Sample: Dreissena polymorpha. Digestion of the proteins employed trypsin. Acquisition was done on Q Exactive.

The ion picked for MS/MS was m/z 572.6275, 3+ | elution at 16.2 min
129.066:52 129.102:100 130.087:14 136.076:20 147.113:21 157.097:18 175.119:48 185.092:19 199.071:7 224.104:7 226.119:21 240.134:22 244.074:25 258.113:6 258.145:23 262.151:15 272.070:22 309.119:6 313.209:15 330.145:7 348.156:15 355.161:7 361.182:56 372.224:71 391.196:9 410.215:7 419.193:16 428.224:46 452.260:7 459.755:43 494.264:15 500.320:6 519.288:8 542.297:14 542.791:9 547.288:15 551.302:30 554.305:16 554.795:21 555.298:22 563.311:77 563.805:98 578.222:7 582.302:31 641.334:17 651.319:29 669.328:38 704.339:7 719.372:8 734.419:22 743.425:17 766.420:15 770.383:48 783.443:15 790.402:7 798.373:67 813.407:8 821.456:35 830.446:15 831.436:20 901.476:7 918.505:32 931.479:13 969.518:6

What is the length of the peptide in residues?
The peptide is 16 residues long.

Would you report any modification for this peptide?
No reportable modification.

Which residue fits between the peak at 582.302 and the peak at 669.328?
Taking the difference yields 87.026, in agreement with serine (S), residue mass 87.032.

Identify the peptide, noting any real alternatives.
RSPSPGSEPSYAKPQK [very high, 99%]

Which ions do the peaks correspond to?
- 147.113: y(1)+
- 372.224: y(3)+
- 500.320: y(4)+
- 734.419: y(6)+
- 821.456: y(7)+
- 918.505: y(8)+
- 459.755: y(8)++
- 428.224: b(4)+
- 582.302: b(6)+
- 669.328: b(7)+
- 798.373: b(8)+
- 129.102: y(1)-H2O+
- 130.087: y(1)-NH3+
- 258.145: y(2)-NH3+
- 901.476: y(8)-NH3+
- 410.215: b(4)-H2O+
- 651.319: b(7)-H2O+
- 554.305: a(6)+
- 641.334: a(7)+
- 770.383: a(8)+
- 330.145: internal PSY-H2O
- 348.156: internal PSY
- 419.193: internal PSYA
- 547.288: internal PSYAK
- 136.076: Y immonium